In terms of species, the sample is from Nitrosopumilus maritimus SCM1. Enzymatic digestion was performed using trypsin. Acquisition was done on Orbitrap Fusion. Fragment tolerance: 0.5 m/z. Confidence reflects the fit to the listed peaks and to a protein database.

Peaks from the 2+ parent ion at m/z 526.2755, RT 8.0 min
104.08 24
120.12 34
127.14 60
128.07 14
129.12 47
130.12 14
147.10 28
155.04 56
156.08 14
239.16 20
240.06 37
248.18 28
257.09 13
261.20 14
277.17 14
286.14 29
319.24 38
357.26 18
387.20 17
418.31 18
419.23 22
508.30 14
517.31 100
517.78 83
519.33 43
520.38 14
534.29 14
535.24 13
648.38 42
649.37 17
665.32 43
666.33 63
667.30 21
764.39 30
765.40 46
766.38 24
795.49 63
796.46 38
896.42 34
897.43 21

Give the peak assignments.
{"147.10": "y1 +K", "248.18": "y2 +T", "319.24": "y3 +A", "418.31": "y4 +V", "519.33": "y5 +T", "648.38": "y6 +E", "795.49": "y7 +F", "257.09": "b2 +QQ", "129.12": "y1-H2O", "239.16": "b2-H2O", "240.06": "b2-NH3", "387.20": "b3-NH3", "517.31": "prec-H2O++", "120.12": "imm(F)", "520.38": "y5 isotope", "649.37": "y6 isotope", "796.46": "y7 isotope"}

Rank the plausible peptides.
QQFETVATK
Assignment confidence: 99%

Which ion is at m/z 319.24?
mz=319.24; ion=y3; description=the last 3 residues (ATK), charge 1+

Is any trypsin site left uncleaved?
No site was missed.

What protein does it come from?
Chemotaxis protein (Nmar_0445, A9A5E2), residues 266 to 274.